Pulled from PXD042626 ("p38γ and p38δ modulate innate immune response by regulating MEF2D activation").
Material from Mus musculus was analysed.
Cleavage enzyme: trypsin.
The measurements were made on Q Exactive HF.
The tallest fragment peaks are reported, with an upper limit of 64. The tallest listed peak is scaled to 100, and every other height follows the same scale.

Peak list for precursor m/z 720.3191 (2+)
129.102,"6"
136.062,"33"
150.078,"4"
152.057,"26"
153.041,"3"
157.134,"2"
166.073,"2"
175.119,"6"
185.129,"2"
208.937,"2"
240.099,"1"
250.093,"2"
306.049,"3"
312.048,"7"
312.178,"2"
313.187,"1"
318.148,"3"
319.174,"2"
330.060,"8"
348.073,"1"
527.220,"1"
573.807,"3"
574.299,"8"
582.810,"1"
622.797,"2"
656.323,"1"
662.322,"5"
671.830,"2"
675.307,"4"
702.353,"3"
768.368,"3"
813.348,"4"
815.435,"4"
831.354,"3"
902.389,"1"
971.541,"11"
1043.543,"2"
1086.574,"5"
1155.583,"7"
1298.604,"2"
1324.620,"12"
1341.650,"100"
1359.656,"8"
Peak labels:
y1	175.12
y5	574.30
y6	702.35
y7	815.44
y8	971.54
y9	1086.57
y10-H3PO4	1155.58
b5-H3PO4	527.22
b7-H3PO4	768.37
Proposed peptide: ADS[+79.9663]DRIQPSSQR
Probability correct: 0.99
Alternative assignments: n/a
Mods: phosphorylation on S3; Chemical formula: C53H91N20O25P; Theoretical neutral mass: 1438.6202 Da; Error: +2.4 ppm; Share of listed intensity explained: 16%; From protein: Pleckstrin homology domain-containing family O member 1 (Plekho1, Q9JIY0); Measured neutral mass: 1438.624 Da; Order not shown by the fragments: A1-S3, P8-Q11